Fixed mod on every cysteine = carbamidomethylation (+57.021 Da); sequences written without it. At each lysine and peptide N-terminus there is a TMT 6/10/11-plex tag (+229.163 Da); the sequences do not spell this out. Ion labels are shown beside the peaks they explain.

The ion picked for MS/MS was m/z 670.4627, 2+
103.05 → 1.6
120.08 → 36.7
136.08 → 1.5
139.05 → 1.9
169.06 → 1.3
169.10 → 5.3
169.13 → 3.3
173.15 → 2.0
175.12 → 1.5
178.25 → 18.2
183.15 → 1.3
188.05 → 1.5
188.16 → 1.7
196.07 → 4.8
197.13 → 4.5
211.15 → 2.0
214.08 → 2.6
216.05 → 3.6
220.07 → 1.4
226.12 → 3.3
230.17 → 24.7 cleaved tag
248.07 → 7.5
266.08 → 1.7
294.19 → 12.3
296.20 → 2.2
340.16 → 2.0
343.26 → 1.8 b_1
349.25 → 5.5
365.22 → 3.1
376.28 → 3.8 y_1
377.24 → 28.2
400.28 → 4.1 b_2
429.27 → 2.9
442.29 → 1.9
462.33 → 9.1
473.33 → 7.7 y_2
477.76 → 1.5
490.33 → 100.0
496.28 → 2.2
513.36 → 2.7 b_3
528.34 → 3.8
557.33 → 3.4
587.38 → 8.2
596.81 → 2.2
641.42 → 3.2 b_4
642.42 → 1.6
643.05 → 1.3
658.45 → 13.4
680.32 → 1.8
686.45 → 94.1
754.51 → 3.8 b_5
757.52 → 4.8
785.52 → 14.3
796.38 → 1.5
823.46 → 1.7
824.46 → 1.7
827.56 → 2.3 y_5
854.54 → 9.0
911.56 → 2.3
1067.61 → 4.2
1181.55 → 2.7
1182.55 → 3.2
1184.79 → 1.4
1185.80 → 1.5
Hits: {"LGIQIIPK": "90%"}
Theoretical neutral mass: 1338.9005 Da
Intensity explained: 11%
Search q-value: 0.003
Protein's organism: Desulfitobacterium hafniense
Neutral mass: 1338.911 Da
Residues whose order the peaks leave open: none

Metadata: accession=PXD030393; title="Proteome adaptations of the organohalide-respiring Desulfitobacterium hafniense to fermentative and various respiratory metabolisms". The biological source of the sample is Desulfitobacterium hafniense DCB-2. The protease used was trypsin. Acquired on Orbitrap Fusion Lumos with HCD.